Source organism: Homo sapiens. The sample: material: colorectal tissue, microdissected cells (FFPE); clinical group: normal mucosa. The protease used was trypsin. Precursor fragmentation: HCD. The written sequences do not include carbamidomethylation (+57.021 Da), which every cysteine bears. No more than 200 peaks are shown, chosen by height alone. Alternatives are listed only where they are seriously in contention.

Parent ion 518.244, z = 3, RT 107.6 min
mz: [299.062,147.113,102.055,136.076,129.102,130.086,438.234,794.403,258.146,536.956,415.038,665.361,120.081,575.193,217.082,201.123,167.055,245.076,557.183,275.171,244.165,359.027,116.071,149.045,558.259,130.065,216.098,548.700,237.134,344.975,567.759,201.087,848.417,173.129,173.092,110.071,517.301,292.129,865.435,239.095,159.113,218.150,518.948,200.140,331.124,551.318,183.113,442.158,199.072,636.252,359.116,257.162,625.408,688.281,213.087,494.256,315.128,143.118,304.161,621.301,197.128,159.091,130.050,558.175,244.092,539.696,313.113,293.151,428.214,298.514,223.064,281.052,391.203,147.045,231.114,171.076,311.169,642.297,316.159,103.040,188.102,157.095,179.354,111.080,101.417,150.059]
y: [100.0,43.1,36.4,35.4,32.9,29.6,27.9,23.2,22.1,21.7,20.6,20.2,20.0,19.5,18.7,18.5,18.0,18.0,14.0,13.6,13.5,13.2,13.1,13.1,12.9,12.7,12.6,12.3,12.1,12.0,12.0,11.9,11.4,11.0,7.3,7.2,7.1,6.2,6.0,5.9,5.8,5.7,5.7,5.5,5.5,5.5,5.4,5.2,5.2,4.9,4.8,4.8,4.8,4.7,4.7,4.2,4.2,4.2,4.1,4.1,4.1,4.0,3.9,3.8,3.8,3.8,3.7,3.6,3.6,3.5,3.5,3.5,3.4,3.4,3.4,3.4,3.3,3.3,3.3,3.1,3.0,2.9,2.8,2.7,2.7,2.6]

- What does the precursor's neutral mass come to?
  (m/z − 1.00728) × 3 = 1551.710 Da.

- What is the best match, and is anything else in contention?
  #1 DENTDIAENLYQK | 99%

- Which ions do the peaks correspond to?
  147.11 (y1), 275.17 (y2), 438.23 (y3), 551.32 (y4), 665.36 (y5), 794.40 (y6), 865.44 (y7), 245.08 (b2), 359.12 (b3), 575.19 (b5), 688.28 (b6), 129.10 (y1-H2O), 130.09 (y1-NH3), 257.16 (y2-H2O), 258.15 (y2-NH3), 848.42 (y7-NH3), 442.16 (b4-H2O), 557.18 (b5-H2O), 217.08 (a2), 331.12 (a3), 315.13 (AEN internal), 428.21 (IAEN internal), 102.06 (Imm-E), 136.08 (Imm-Y)

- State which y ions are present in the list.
  y1, y2, y3, y4, y5, y6 and y7.

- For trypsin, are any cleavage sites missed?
  Count: 0.

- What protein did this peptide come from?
  Glycoprotein-N-acetylgalactosamine 3-beta-galactosyltransferase 1 (C1GALT1, Q9NS00), residues 74 to 86.

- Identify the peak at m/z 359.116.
  Ion: b3. m/z: 359.116. Corresponds to the first 3 residues (DEN), charge 1+.